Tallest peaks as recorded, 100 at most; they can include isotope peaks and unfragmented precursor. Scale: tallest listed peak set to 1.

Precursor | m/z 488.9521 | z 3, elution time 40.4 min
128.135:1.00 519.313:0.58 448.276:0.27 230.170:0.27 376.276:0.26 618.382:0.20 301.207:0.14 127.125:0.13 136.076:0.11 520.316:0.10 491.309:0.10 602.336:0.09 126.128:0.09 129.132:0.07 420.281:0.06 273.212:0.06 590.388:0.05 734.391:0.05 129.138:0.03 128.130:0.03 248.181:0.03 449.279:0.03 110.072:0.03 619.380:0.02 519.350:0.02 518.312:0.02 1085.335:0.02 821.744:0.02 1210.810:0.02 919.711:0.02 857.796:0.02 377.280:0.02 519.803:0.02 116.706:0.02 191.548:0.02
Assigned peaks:
y1	376.276
y2	491.309
y4	734.391
b1	301.207
b2	448.276
b3	519.313
b4	618.382
y3-NH3	602.336
a1	273.212
a2	420.281
a4	590.388
tag ion	230.170
reporter	126.128
reporter	127.125
reporter	128.130
reporter	128.135
reporter	129.132
reporter	129.138
y1 13C	377.280
b2 13C	449.279
b3 13C	520.316
b4 13C	619.380
Best match: [+229.1629]-AFAVIDQDK[+229.1629]
How sure: firm
Precursor mass error: -3.1 ppm
Matched intensity: 91%
Backbone bonds with an ion: 7 of 8
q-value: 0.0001
Protein: Parvalbumin (pvalb3, Q7ZT36)
Taxon: Danio rerio
Neutral mass: 1463.834 Da
Stretches of unproven order: D6-Q7

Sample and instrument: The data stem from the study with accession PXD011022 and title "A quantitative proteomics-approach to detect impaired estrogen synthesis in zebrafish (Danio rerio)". Sample: Danio rerio. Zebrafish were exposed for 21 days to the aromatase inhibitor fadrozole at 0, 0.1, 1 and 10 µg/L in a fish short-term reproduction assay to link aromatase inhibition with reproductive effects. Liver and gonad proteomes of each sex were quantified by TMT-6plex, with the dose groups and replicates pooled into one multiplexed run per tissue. Digested with trypsin. Instrument | Q Exactive.